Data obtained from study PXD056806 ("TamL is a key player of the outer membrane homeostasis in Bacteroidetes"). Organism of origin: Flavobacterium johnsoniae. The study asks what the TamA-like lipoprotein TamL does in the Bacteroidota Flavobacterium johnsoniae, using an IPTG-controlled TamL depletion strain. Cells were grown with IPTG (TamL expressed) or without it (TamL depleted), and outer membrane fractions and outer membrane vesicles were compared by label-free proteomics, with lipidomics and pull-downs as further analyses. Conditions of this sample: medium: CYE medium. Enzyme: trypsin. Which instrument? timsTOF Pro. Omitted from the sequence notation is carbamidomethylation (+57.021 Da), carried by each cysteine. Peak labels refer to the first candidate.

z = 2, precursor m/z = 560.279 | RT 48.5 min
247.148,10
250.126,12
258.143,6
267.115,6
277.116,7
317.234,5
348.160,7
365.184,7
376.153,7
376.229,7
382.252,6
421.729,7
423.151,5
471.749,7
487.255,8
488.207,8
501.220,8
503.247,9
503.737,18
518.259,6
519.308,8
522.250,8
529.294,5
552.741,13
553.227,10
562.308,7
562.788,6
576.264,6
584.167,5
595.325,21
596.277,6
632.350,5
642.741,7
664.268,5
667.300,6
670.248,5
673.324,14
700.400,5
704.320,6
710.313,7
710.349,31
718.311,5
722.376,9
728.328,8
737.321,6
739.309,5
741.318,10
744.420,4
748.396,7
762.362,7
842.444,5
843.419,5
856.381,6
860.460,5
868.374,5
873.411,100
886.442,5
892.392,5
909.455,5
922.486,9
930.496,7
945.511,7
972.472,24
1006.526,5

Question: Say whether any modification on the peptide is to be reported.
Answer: No reportable modification.

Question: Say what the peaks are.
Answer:
ion	m/z
y7	873.41
y6	710.35
y8	972.47
y5	595.33
b2	247.15
y7-17	856.38
internal-YDGS	423.15

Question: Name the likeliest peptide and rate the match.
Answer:
* FVYDGSYIR	98%

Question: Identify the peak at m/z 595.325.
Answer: That's y5 at m/z 595.325, in other words the last 5 residues (GSYIR), charge 1+.

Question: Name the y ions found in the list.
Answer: y5, y6, y7 and y8.